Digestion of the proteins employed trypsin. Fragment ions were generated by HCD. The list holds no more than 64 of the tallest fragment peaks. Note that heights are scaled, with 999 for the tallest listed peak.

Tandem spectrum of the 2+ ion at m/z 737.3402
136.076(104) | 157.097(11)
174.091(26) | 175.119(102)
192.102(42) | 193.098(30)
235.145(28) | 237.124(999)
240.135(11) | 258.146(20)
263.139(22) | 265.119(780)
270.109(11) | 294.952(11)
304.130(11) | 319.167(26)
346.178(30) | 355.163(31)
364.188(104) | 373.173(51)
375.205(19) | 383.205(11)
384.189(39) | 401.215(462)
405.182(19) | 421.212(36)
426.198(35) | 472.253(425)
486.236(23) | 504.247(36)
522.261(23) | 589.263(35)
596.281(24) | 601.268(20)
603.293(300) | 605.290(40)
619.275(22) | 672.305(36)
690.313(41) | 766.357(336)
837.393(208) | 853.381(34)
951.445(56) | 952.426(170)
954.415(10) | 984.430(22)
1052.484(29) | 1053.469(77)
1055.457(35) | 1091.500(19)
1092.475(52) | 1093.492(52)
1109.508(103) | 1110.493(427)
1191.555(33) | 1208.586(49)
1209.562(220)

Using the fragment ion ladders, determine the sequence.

The precursor at m/z 737.3402, charge 2+, has a neutral mass of 1472.666 Da.

Reading from the C-terminal end, the y series starts at water plus a proton (19.018):
y1 175.119: +156.101 = R
y3 401.215: +226.096 = a mass that would fit E + P
y4 472.253: +71.038 = A
y5 603.293: +131.040 = M
y6 766.357: +163.064 = Y
y7 837.393: +71.036 = A
y8 952.426: +115.033 = possibly D
y9 1053.469: +101.043 = T
y10 1110.493: +57.024 = G
y11 1209.562: +99.069 = V
Delta mass, final y ion to intact peptide (MH+): 264.11 = a mass that would fit T + Y

The b series is read from the N-terminus and starts from a proton (1.007):
b2 265.119: +264.112 = a mass that would fit T + Y
b3 364.188: +99.069 = V
b4 421.212: +57.024 = G
b5 522.261: +101.049 = T

Combined: (264.112 Da)VGT(115.033 Da)AYMA(226.096 Da)R. These steps give only the mass of each gap.

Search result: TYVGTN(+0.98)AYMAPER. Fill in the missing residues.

- TY: calculated 264.111, observed 264.112
- N(+0.98): calculated 115.027, observed 115.033
- PE: calculated 226.095, observed 226.096
Total: 1472.661 Da calculated, 1472.666 Da from the precursor.

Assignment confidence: firm, 99%
Fragment annotation:
- 175.12: y1+
- 401.22: y3+
- 472.25: y4+
- 603.29: y5+
- 766.36: y6+
- 837.39: y7+
- 952.43: y8+
- 1053.47: y9+
- 1110.49: y10+
- 1209.56: y11+
- 605.29: y11++
- 265.12: b2+
- 364.19: b3+
- 421.21: b4+
- 522.26: b5+
- 383.21: y3-H2O+
- 384.19: y3-NH3+
- 1092.48: y10-H2O+
- 1191.56: y11-H2O+
- 596.28: y11-H2O++
- 346.18: b3-H2O+
- 504.25: b5-H2O+
- 619.28: b6-H2O+
- 690.31: b7-H2O+
- 853.38: b8-H2O+
- 1055.46: b10-H2O+
- 237.12: a2+
- 157.10: int(VG)
- 235.15: int(YV-CO)
- 240.14: int(VGT-H2O)
- 258.15: int(VGT)
- 263.14: int(YV)
- 373.17: int(VGTN(+0.98))
- 136.08: immonium Y